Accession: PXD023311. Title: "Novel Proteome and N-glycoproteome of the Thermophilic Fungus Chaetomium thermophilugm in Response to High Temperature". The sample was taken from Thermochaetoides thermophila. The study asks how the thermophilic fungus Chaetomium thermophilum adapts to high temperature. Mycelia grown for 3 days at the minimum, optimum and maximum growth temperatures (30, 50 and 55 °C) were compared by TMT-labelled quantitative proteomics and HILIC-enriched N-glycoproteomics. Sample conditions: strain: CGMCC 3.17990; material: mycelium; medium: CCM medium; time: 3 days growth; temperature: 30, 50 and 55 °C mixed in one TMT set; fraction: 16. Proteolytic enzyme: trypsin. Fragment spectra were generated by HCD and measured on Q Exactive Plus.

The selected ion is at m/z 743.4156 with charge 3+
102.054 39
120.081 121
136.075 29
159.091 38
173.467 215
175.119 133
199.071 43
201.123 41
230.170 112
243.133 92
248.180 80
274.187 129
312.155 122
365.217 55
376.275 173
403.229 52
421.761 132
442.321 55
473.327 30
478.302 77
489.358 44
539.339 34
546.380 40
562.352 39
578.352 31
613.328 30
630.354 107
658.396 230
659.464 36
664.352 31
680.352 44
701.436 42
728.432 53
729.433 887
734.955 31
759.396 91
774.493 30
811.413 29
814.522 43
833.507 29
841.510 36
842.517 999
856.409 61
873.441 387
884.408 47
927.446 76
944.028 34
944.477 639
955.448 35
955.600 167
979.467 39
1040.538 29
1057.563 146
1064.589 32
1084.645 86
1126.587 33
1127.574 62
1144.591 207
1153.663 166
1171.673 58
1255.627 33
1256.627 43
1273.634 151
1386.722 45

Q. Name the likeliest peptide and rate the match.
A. {"(+229.16)-VLSEAILESLANENLEVR": "99%"}

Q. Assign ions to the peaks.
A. 102.054 is imm. E, 175.119 is y1, 201.123 is int. LS, 230.170 is tag ion, 243.133 is int. LE, 274.187 is y2, 403.229 is y3, 442.321 is b2, 613.328 is y5-NH3, 630.354 is y5, 658.396 is b4, 701.436 is a5, 729.433 is b5, 759.396 is y6, 814.522 is a6, 842.517 is b6, 856.409 is y7-NH3, 873.441 is y7, 927.446 is y8-NH3, 944.477 is y8, 955.600 is b7, 1040.538 is y9-NH3, 1057.563 is y9, 1084.645 is b8, 1126.587 is y10-H2O, 1127.574 is y10-NH3, 1144.591 is y10, 1153.663 is b9-H2O, 1171.673 is b9, 1255.627 is y11-H2O, 1256.627 is y11-H2O 13C, 1273.634 is y11, 1386.722 is y12

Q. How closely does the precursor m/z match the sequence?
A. A theoretical m/z of 743.4160 puts the error at -0.6 ppm.

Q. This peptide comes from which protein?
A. Non-specific serine/threonine protein kinase (CTHT_0029300, G0S842, Chaetomium thermophilum), residues 1135 to 1152.

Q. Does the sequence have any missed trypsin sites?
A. No site was missed.